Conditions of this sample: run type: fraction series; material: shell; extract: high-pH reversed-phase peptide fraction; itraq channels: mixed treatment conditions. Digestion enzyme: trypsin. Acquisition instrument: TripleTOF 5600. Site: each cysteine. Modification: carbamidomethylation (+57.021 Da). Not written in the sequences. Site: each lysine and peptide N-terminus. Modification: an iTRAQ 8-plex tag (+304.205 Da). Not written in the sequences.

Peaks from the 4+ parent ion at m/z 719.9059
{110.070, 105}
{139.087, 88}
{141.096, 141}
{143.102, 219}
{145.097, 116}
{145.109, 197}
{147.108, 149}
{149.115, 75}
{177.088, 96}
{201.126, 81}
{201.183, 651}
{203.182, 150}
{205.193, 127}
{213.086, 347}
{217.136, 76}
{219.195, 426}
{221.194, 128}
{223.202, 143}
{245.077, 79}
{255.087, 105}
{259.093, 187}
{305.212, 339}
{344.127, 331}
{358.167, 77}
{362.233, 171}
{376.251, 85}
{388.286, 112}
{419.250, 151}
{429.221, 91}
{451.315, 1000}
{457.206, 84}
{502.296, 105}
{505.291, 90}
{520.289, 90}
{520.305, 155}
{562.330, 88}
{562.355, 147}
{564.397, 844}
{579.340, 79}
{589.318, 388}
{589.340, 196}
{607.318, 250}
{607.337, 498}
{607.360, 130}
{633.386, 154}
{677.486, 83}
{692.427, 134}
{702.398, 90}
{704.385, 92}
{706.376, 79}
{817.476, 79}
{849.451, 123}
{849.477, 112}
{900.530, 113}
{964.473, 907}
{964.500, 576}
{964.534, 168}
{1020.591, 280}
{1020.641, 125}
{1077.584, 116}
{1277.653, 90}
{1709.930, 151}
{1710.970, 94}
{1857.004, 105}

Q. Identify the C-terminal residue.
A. Lysine, written K.

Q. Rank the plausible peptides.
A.
* GGTSIEDLAEKFPDMIIK, 99%

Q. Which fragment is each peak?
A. 451.32 = y1 +K, 564.40 = y2 +I, 677.49 = y3 +I, 1020.59 = y6 +PDM, 900.53 = y10 2+, 362.23 = b1 +G, 419.25 = b2 +G, 520.31 = b3 +T, 607.34 = b4 +S, 849.45 = b6 +IE, 964.50 = b7 +D, 1077.58 = b8 +L, 1277.65 = b10 +AE, 1709.93 = b11 +K, 1857.00 = b12 +F, 502.30 = b3-H2O, 589.32 = b4-H2O, 702.40 = b5-H2O, 579.34 = a4, 344.13 = PDM internal, 633.39 = AEK internal, 305.21 = tag ion

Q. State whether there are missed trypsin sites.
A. Count: 1. Location: after K11.

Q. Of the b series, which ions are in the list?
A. b1, b2, b3, b4, b6, b7, b8, b10, b11 and b12.